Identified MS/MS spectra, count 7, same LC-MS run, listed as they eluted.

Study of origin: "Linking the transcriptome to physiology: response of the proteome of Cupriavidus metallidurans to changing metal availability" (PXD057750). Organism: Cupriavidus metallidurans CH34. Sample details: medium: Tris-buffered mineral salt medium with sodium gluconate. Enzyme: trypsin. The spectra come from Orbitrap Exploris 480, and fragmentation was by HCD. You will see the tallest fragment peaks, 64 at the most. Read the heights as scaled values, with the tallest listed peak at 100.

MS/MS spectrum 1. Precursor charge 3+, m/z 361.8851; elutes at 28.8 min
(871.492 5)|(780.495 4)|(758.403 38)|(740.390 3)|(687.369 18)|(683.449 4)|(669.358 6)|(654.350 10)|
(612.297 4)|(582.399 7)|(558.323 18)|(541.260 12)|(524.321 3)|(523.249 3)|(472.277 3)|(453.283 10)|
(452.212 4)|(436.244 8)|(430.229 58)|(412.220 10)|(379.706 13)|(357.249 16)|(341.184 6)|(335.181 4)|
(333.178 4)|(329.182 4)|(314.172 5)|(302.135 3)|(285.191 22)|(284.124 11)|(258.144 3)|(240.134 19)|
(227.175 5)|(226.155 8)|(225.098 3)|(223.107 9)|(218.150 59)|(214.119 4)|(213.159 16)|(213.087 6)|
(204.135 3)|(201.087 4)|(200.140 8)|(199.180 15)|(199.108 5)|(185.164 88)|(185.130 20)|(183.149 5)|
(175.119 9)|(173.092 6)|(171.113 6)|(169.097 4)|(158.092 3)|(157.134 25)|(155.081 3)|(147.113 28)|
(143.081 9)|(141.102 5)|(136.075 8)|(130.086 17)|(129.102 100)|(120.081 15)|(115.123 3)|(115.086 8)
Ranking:
1. VILAEKPDAK (0.99)
Mods: none; Bonds covered: 8 of 9; Protein match: Phosphomannomutase (cpsG, Q1LJT7); Protein positions: 449-458; Taxon: Cupriavidus metallidurans
Assignments:
(871.492 5) <y8>|(780.495 4) <?>|(758.403 38) <y7>|(740.390 3) <y7-H2O>|(687.369 18) <y6>|(683.449 4) <?>|(669.358 6) <y6-H2O>|(654.350 10) <?>|
(612.297 4) <?>|(582.399 7) <?>|(558.323 18) <y5>|(541.260 12) <?>|(524.321 3) <?>|(523.249 3) <?>|(472.277 3) <?>|(453.283 10) <?>|
(452.212 4) <?>|(436.244 8) <y8++>|(430.229 58) <y4>|(412.220 10) <y4-H2O>|(379.706 13) <y7++>|(357.249 16) <?>|(341.184 6) <KPD internal>|(335.181 4) <y6-H2O++>|
(333.178 4) <y3>|(329.182 4) <AEK internal>|(314.172 5) <LAE internal>|(302.135 3) <?>|(285.191 22) <?>|(284.124 11) <PDA internal>|(258.144 3) <EK internal>|(240.134 19) <EK-H2O internal>|
(227.175 5) <IL internal>|(226.155 8) <KP internal>|(225.098 3) <?>|(223.107 9) <?>|(218.150 59) <y2>|(214.119 4) <?>|(213.159 16) <b2>|(213.087 6) <PD internal>|
(204.135 3) <?>|(201.087 4) <AE internal>|(200.140 8) <y2-H2O>|(199.180 15) <IL-CO internal>|(199.108 5) <?>|(185.164 88) <a2>|(185.130 20) <LA internal>|(183.149 5) <?>|
(175.119 9) <?>|(173.092 6) <AE-CO internal>|(171.113 6) <?>|(169.097 4) <?>|(158.092 3) <?>|(157.134 25) <LA-CO internal>|(155.081 3) <?>|(147.113 28) <y1>|
(143.081 9) <?>|(141.102 5) <?>|(136.075 8) <?>|(130.086 17) <y1-NH3>|(129.102 100) <y1-H2O>|(120.081 15) <?>|(115.123 3) <?>|(115.086 8) <?>

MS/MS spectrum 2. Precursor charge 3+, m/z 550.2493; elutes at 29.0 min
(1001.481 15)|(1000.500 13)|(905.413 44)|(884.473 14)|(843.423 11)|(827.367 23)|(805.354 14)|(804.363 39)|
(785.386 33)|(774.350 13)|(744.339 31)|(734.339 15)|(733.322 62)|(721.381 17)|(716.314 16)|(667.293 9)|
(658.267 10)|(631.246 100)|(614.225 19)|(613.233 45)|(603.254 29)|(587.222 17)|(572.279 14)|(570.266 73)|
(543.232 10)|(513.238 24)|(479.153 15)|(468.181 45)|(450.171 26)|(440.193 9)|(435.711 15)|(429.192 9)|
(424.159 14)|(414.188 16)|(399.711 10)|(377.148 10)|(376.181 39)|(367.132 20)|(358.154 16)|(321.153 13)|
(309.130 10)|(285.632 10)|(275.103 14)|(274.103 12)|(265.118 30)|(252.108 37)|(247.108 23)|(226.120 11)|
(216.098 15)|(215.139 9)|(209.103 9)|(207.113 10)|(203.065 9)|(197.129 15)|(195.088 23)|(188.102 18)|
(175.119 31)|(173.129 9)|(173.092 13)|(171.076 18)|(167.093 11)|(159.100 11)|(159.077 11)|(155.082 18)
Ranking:
1. HNDTYLTAYGHNDK (0.99)
Mods: none; Bonds covered: 10 of 13; Protein match: Metallopeptidase, M23B subfamily (Rmet_2116, Q1LLI1); Protein positions: 234-247; Taxon: Cupriavidus metallidurans
Assignments:
(1001.481 15) <y9-NH3>|(1000.500 13) <?>|(905.413 44) <y8>|(884.473 14) <?>|(843.423 11) <?>|(827.367 23) <b7-H2O>|(805.354 14) <?>|(804.363 39) <y7>|
(785.386 33) <?>|(774.350 13) <?>|(744.339 31) <b6>|(734.339 15) <?>|(733.322 62) <y6>|(721.381 17) <?>|(716.314 16) <?>|(667.293 9) <?>|
(658.267 10) <?>|(631.246 100) <b5>|(614.225 19) <b5-NH3>|(613.233 45) <b5-H2O>|(603.254 29) <a5>|(587.222 17) <?>|(572.279 14) <?>|(570.266 73) <y5>|
(543.232 10) <?>|(513.238 24) <y4>|(479.153 15) <?>|(468.181 45) <b4>|(450.171 26) <b4-H2O>|(440.193 9) <?>|(435.711 15) <?>|(429.192 9) <?>|
(424.159 14) <GHND internal>|(414.188 16) <b7-H2O++>|(399.711 10) <?>|(377.148 10) <?>|(376.181 39) <y3>|(367.132 20) <b3>|(358.154 16) <?>|(321.153 13) <?>|
(309.130 10) <GHN internal>|(285.632 10) <y5++>|(275.103 14) <?>|(274.103 12) <?>|(265.118 30) <TY internal>|(252.108 37) <b2>|(247.108 23) <TY-H2O internal>|(226.120 11) <?>|
(216.098 15) <?>|(215.139 9) <LT internal>|(209.103 9) <?>|(207.113 10) <?>|(203.065 9) <?>|(197.129 15) <LT-H2O internal>|(195.088 23) <GH internal>|(188.102 18) <?>|
(175.119 31) <?>|(173.129 9) <?>|(173.092 13) <TA internal>|(171.076 18) <?>|(167.093 11) <GH-CO internal>|(159.100 11) <?>|(159.077 11) <?>|(155.082 18) <TA-H2O internal>

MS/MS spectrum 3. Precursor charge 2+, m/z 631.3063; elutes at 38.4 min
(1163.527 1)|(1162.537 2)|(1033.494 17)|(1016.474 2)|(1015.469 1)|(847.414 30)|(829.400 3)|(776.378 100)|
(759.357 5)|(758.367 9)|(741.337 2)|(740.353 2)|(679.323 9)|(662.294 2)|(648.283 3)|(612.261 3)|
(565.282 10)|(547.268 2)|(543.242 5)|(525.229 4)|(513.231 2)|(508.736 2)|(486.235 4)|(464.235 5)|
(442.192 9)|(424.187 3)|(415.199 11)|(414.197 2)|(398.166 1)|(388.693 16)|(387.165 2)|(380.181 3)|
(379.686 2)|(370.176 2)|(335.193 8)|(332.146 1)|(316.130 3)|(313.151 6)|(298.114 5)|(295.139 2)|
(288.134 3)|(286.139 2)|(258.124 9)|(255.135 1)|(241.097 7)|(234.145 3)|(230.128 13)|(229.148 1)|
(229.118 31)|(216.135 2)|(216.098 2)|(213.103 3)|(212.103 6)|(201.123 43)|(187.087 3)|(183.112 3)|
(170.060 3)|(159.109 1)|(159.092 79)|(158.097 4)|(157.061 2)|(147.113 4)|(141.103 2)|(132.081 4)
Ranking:
1. VEWAPNTETSK (0.99)
Mods: none; Bonds covered: 10 of 10; Protein match: Fumarate hydratase class I (fumA, Q1LL24); Protein positions: 320-330; Taxon: Cupriavidus metallidurans
Assignments:
(1163.527 1) <?>|(1162.537 2) <y10>|(1033.494 17) <y9>|(1016.474 2) <y9-NH3>|(1015.469 1) <?>|(847.414 30) <y8>|(829.400 3) <y8-H2O>|(776.378 100) <y7>|
(759.357 5) <y7-NH3>|(758.367 9) <y7-H2O>|(741.337 2) <?>|(740.353 2) <?>|(679.323 9) <y6>|(662.294 2) <y6-NH3>|(648.283 3) <?>|(612.261 3) <?>|
(565.282 10) <y5>|(547.268 2) <y5-H2O>|(543.242 5) <PNTET internal>|(525.229 4) <?>|(513.231 2) <?>|(508.736 2) <y9-NH3++>|(486.235 4) <b4>|(464.235 5) <y4>|
(442.192 9) <PNTE internal>|(424.187 3) <?>|(415.199 11) <b3>|(414.197 2) <?>|(398.166 1) <?>|(388.693 16) <y7++>|(387.165 2) <EWA internal>|(380.181 3) <y7-NH3++>|
(379.686 2) <y7-H2O++>|(370.176 2) <?>|(335.193 8) <y3>|(332.146 1) <TET internal>|(316.130 3) <EW internal>|(313.151 6) <PNT internal>|(298.114 5) <?>|(295.139 2) <PNT-H2O internal>|
(288.134 3) <EW-CO internal>|(286.139 2) <?>|(258.124 9) <WA internal>|(255.135 1) <?>|(241.097 7) <?>|(234.145 3) <y2>|(230.128 13) <WA-CO internal>|(229.148 1) <?>|
(229.118 31) <b2>|(216.135 2) <y2-H2O>|(216.098 2) <NT internal>|(213.103 3) <?>|(212.103 6) <PN internal>|(201.123 43) <a2>|(187.087 3) <?>|(183.112 3) <?>|
(170.060 3) <?>|(159.109 1) <?>|(159.092 79) <W immonium>|(158.097 4) <?>|(157.061 2) <?>|(147.113 4) <y1>|(141.103 2) <?>|(132.081 4) <?>

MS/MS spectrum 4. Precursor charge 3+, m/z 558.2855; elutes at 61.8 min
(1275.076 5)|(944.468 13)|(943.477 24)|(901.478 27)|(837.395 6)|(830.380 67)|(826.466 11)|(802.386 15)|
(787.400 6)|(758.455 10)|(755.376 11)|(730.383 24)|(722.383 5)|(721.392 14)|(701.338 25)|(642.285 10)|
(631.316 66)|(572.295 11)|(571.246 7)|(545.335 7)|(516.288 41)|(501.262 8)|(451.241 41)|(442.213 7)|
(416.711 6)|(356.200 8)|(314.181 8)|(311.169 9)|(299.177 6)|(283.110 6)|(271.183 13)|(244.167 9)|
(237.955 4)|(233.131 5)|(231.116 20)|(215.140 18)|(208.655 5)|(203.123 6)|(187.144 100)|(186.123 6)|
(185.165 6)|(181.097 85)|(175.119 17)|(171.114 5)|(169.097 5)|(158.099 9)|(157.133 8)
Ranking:
1. RLC(cam)AAEELVDGGAGVR (0.99)
Mods: carbamidomethylation on C3; Bonds covered: 8 of 15; Protein match: Rieske (2fe-2s) region harboring protein (Rmet_2437, Q1LKL2); Protein positions: 10-25; Taxon: Cupriavidus metallidurans
Assignments:
(1275.076 5) <?>|(944.468 13) <?>|(943.477 24) <?>|(901.478 27) <?>|(837.395 6) <?>|(830.380 67) <b7>|(826.466 11) <?>|(802.386 15) <a7>|
(787.400 6) <?>|(758.455 10) <?>|(755.376 11) <?>|(730.383 24) <y8>|(722.383 5) <?>|(721.392 14) <?>|(701.338 25) <b6>|(642.285 10) <?>|
(631.316 66) <y7>|(572.295 11) <b5>|(571.246 7) <?>|(545.335 7) <?>|(516.288 41) <y6>|(501.262 8) <b4>|(451.241 41) <?>|(442.213 7) <?>|
(416.711 6) <?>|(356.200 8) <?>|(314.181 8) <y3-NH3>|(311.169 9) <?>|(299.177 6) <?>|(283.110 6) <?>|(271.183 13) <?>|(244.167 9) <?>|
(237.955 4) <?>|(233.131 5) <?>|(231.116 20) <?>|(215.140 18) <?>|(208.655 5) <?>|(203.123 6) <?>|(187.144 100) <?>|(186.123 6) <?>|
(185.165 6) <?>|(181.097 85) <?>|(175.119 17) <y1>|(171.114 5) <?>|(169.097 5) <?>|(158.099 9) <?>|(157.133 8) <?>

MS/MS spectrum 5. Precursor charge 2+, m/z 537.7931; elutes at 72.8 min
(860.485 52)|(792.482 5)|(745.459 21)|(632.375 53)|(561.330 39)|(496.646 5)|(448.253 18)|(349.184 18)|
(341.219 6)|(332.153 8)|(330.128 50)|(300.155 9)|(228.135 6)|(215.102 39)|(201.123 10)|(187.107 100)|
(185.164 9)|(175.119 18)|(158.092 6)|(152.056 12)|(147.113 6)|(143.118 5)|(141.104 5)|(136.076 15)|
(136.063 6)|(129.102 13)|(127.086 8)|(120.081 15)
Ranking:
1. DVDLALVSSR (0.99)
Mods: none; Bonds covered: 7 of 9; Protein match: Deaminase-reductase (RibD domain) (Rmet_5103, Q1LD14); Protein positions: 154-163; Taxon: Cupriavidus metallidurans
Assignments:
(860.485 52) <y8>|(792.482 5) <?>|(745.459 21) <y7>|(632.375 53) <y6>|(561.330 39) <y5>|(496.646 5) <?>|(448.253 18) <y4>|(349.184 18) <y3>|
(341.219 6) <?>|(332.153 8) <y3-NH3>|(330.128 50) <b3>|(300.155 9) <DLA internal>|(228.135 6) <?>|(215.102 39) <b2>|(201.123 10) <?>|(187.107 100) <a2>|
(185.164 9) <?>|(175.119 18) <y1>|(158.092 6) <y1-NH3>|(152.056 12) <?>|(147.113 6) <?>|(143.118 5) <?>|(141.104 5) <?>|(136.076 15) <?>|
(136.063 6) <?>|(129.102 13) <?>|(127.086 8) <?>|(120.081 15) <?>

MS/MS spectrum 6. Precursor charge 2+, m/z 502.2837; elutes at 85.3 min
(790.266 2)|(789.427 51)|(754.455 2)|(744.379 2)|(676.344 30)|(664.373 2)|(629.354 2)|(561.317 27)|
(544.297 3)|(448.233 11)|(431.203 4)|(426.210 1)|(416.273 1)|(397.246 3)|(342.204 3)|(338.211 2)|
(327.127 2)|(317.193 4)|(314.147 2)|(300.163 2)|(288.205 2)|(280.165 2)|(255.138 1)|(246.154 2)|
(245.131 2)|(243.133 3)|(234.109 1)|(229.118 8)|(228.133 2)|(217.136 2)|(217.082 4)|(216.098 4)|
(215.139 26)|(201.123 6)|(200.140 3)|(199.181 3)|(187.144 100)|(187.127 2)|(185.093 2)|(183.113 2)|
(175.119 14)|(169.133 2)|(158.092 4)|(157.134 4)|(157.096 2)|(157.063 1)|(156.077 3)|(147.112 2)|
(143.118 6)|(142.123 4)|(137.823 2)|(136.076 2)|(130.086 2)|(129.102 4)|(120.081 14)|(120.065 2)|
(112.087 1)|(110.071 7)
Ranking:
1. TIIDIMAAR (0.99)
Mods: none; Bonds covered: 7 of 8; Protein match: Phosphoglycerate kinase (pgk2, Q1LR39); Protein positions: 270-278; Taxon: Cupriavidus metallidurans
Assignments:
(790.266 2) <?>|(789.427 51) <y7>|(754.455 2) <?>|(744.379 2) <?>|(676.344 30) <y6>|(664.373 2) <?>|(629.354 2) <?>|(561.317 27) <y5>|
(544.297 3) <?>|(448.233 11) <y4>|(431.203 4) <y4-NH3>|(426.210 1) <?>|(416.273 1) <?>|(397.246 3) <?>|(342.204 3) <IID internal>|(338.211 2) <?>|
(327.127 2) <?>|(317.193 4) <y3>|(314.147 2) <?>|(300.163 2) <y3-NH3>|(288.205 2) <?>|(280.165 2) <?>|(255.138 1) <?>|(246.154 2) <y2>|
(245.131 2) <IM internal>|(243.133 3) <?>|(234.109 1) <?>|(229.118 8) <ID internal>|(228.133 2) <?>|(217.136 2) <IM-CO internal>|(217.082 4) <?>|(216.098 4) <?>|
(215.139 26) <b2>|(201.123 6) <ID-CO internal>|(200.140 3) <?>|(199.181 3) <?>|(187.144 100) <a2>|(187.127 2) <?>|(185.093 2) <?>|(183.113 2) <?>|
(175.119 14) <y1>|(169.133 2) <?>|(158.092 4) <y1-NH3>|(157.134 4) <?>|(157.096 2) <?>|(157.063 1) <?>|(156.077 3) <?>|(147.112 2) <?>|
(143.118 6) <?>|(142.123 4) <?>|(137.823 2) <?>|(136.076 2) <?>|(130.086 2) <?>|(129.102 4) <?>|(120.081 14) <?>|(120.065 2) <?>|
(112.087 1) <R-NH3 immonium>|(110.071 7) <?>

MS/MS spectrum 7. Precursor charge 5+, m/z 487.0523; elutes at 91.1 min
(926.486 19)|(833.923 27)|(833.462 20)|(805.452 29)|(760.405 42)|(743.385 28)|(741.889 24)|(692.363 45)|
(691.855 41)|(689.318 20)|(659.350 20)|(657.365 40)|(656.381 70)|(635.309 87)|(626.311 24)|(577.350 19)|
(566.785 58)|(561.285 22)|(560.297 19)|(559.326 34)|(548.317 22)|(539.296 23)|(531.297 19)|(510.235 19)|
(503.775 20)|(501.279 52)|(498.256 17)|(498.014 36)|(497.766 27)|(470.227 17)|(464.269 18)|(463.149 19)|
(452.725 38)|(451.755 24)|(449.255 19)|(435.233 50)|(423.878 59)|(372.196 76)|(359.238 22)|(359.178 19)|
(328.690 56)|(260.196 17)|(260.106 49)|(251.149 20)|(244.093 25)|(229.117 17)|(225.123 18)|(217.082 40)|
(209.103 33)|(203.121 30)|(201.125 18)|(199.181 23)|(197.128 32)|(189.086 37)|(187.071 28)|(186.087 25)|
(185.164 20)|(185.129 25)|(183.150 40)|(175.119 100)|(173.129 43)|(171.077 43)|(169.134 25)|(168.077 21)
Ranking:
1. TDAGVHALGQVIHLDTELDRDR (0.90)
Mods: none; Bonds covered: 9 of 21; Protein match: tRNA pseudouridine synthase A (truA, Q1LKI0); Protein positions: 53-74; Taxon: Cupriavidus metallidurans
Assignments:
(926.486 19) <?>|(833.923 27) <y14++>|(833.462 20) <?>|(805.452 29) <?>|(760.405 42) <?>|(743.385 28) <?>|(741.889 24) <?>|(692.363 45) <y11++ 13C>|
(691.855 41) <y11++>|(689.318 20) <?>|(659.350 20) <?>|(657.365 40) <?>|(656.381 70) <?>|(635.309 87) <y10++>|(626.311 24) <y10-H2O++>|(577.350 19) <?>|
(566.785 58) <y9++>|(561.285 22) <y4>|(560.297 19) <?>|(559.326 34) <?>|(548.317 22) <?>|(539.296 23) <?>|(531.297 19) <?>|(510.235 19) <y8++>|
(503.775 20) <?>|(501.279 52) <?>|(498.256 17) <?>|(498.014 36) <?>|(497.766 27) <?>|(470.227 17) <?>|(464.269 18) <?>|(463.149 19) <?>|
(452.725 38) <y7++>|(451.755 24) <?>|(449.255 19) <?>|(435.233 50) <?>|(423.878 59) <y10+++>|(372.196 76) <?>|(359.238 22) <?>|(359.178 19) <?>|
(328.690 56) <?>|(260.196 17) <?>|(260.106 49) <?>|(251.149 20) <?>|(244.093 25) <DAG internal>|(229.117 17) <?>|(225.123 18) <?>|(217.082 40) <b2>|
(209.103 33) <?>|(203.121 30) <?>|(201.125 18) <?>|(199.181 23) <?>|(197.128 32) <?>|(189.086 37) <a2>|(187.071 28) <?>|(186.087 25) <?>|
(185.164 20) <?>|(185.129 25) <?>|(183.150 40) <?>|(175.119 100) <y1>|(173.129 43) <?>|(171.077 43) <?>|(169.134 25) <?>|(168.077 21) <?>